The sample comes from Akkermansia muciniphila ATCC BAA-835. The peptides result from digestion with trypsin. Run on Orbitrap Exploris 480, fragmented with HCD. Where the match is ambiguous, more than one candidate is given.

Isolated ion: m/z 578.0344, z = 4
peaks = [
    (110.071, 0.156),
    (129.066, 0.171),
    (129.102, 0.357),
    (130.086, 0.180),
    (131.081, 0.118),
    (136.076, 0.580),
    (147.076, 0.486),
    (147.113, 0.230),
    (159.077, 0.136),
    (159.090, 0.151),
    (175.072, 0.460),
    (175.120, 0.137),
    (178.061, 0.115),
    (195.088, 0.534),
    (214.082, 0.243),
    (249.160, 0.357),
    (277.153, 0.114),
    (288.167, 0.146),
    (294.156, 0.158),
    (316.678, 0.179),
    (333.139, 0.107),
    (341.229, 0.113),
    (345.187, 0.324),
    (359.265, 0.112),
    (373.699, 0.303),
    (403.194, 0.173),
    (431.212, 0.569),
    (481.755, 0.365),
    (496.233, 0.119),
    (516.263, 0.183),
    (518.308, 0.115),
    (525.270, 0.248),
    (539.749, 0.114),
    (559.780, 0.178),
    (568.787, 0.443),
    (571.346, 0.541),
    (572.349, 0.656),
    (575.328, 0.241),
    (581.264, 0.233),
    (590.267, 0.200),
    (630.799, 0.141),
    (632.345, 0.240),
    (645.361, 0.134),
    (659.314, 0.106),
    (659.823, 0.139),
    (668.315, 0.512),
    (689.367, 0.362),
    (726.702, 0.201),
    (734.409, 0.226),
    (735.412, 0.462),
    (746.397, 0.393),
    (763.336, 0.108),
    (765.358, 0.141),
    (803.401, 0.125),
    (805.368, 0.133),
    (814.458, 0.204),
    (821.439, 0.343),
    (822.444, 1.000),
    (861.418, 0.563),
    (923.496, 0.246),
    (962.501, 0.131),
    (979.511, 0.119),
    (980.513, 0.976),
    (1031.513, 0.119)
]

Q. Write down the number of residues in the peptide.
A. 23 residues.

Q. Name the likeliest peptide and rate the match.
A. GHVNYPHWSTVGLN[+0.9840]GGGGGTGKR, probability 99%

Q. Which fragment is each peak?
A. 136.076 = immonium Y; 431.212 = y10(2+); 861.418 = y10; 195.088 = b2; 668.315 = b6; 746.397 = y9; 689.367 = y8; 345.187 = y8(2+); 373.699 = y9(2+); 575.328 = y6; 632.345 = y7; 581.264 = b10-18(2+); 590.267 = b10(2+); 516.263 = y12(2+); 316.678 = y7(2+); 403.194 = b7(2+); 294.156 = b3; 110.071 = immonium H; 159.090 = immonium W; 288.167 = y6(2+); 630.799 = b11-18(2+); 175.120 = y1; 159.077 = int GT; 805.368 = b7; 1031.513 = y12; 496.233 = b8(2+); 131.081 = int GT-28; 518.308 = y5; 539.749 = b9(2+); 659.314 = b12-18(2+)

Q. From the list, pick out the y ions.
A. y1, y5, y6, y7, y8, y9, y10 and y12.